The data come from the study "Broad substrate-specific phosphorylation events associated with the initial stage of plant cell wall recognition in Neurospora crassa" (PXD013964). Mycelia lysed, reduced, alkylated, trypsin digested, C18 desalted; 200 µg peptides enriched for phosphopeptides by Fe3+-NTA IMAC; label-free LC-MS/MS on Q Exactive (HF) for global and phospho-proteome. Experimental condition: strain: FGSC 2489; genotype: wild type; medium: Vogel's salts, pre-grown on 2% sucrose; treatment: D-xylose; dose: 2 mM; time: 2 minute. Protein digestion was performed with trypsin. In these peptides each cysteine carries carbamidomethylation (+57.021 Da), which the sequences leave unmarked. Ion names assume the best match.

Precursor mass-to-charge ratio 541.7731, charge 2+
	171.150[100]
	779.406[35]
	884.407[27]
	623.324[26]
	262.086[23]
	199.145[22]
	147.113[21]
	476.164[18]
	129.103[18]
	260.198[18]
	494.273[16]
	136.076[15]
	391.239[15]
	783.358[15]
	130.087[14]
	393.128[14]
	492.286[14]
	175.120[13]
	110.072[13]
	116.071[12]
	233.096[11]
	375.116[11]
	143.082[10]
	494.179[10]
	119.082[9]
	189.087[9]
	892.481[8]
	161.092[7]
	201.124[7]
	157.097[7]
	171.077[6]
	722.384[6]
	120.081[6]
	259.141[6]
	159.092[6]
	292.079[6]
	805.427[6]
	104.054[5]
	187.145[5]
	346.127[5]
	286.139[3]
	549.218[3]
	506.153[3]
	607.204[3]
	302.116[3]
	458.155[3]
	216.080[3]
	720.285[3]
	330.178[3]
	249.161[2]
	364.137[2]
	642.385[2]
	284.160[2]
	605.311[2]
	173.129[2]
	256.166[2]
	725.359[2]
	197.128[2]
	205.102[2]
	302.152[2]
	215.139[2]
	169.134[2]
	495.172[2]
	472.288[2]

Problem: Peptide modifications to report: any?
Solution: No, there is none to report.

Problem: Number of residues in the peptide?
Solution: 9 residues.

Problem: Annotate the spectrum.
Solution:
147.11 → y1
260.20 → y2
391.24 → y3
492.29 → y4
623.32 → y5
783.36 → y6
884.41 → y7
199.15 → b2
129.10 → y1-H2O
130.09 → y1-NH3
605.31 → y5-H2O
171.15 → a2
173.13 → internal VT-CO
201.12 → internal VT
205.10 → internal MT-CO
233.10 → internal MT
262.09 → internal TC
292.08 → internal CM
346.13 → internal MTM-H2O
364.14 → internal MTM
375.12 → internal TCM-H2O
393.13 → internal TCM
494.18 → internal TCMT
104.05 → immonium M

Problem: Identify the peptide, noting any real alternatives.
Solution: VVTCMTMLK
Chance of being right: 0.99

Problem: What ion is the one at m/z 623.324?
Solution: m/z 623.324 is labelled y5, which refers to the last 5 residues (MTMLK), charge 1+.

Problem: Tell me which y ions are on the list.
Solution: y1, y2, y3, y4, y5, y6 and y7.

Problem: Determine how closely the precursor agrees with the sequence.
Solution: The calculated m/z equals 541.7740; accordingly, the error equals -1.6 ppm.